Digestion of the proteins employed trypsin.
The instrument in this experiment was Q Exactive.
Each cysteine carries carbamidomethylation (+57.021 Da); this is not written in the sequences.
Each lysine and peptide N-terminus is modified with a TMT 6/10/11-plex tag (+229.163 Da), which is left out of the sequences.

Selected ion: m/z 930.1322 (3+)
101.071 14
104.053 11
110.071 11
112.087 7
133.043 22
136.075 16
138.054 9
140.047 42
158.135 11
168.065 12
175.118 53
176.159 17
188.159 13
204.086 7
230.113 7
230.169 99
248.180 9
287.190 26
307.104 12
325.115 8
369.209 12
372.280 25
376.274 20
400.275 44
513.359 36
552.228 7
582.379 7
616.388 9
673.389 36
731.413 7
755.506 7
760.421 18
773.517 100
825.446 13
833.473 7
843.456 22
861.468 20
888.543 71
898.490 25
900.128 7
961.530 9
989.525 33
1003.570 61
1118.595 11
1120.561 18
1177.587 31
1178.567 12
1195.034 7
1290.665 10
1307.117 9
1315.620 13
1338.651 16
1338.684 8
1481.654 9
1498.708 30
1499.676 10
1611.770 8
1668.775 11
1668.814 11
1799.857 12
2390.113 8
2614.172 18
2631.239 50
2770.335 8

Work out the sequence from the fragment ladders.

Precursor m/z 930.1322, charge 3+, neutral mass 2787.375 Da.

Series: y; read from: C-terminus; start: water plus a proton (19.018):
y1 175.118: +156.100 = R
y ion 773.517: +598.399 = residues left unassigned
y ion 888.543: +115.026 = D
y ion 1003.570: +115.027 = D
y ion 1118.595: +115.025 = D
y ion 1338.684: +220.089 = possibly G + Y (order not shown)
y ion 1498.708: +160.024 = C(+57.02)
y ion 1668.814: +170.106 = possibly A + V, or G + L/I (order not shown)
y ion 1799.857: +131.043 = M
The gap from the last y ion to the whole peptide (MH+) is 988.53, which corresponds to residues left unassigned

For the b series, read from the N-terminus and start from a proton (1.007):
b1 287.190: +286.183 = G with the terminal +229.16
b2 400.275: +113.085 = L/I
b3 513.359: +113.084 = L/I
b4 673.389: +160.030 = C(+57.02)
b5 760.421: +87.032 = S
b6 861.468: +101.047 = T
b7 989.525: +128.057 = Q
b8 1120.561: +131.036 = M
b9 1177.587: +57.026 = G
b10 1290.665: +113.078 = L/I

What the steps support is GLLCSTQMGLC<220.089>DDD<598.399>R; they leave the rest open. Mass does not tell L from I, so L stands for either.

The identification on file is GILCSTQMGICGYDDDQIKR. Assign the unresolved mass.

GY accounts for the 220.089 gap (calc. 220.085).
QIK[TMT6plex] accounts for the 598.399 gap (calc. 598.401).
Calculated mass 2787.376 Da; observed 2787.375 Da.

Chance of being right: 99%
Fragment ions:
  101.071 Imm-Q
  104.053 Imm-M
  112.087 Imm-R-NH3
  133.043 Imm-C(cam)
  136.075 Imm-Y
  175.118 y1
  230.113 internal TQ
  230.169 intact tag
  287.190 b1
  372.280 a2
  400.275 b2
  513.359 b3
  673.389 b4
  755.506 y4-H2O
  760.421 b5
  773.517 y4
  833.473 a6
  843.456 b6-H2O
  861.468 b6
  888.543 y5
  961.530 a7
  989.525 b7
  1003.570 y6
  1118.595 y7
  1120.561 b8
  1177.587 b9
  1290.665 b10
  1338.684 y9
  1498.708 y10
  1668.814 y12
  1799.857 y13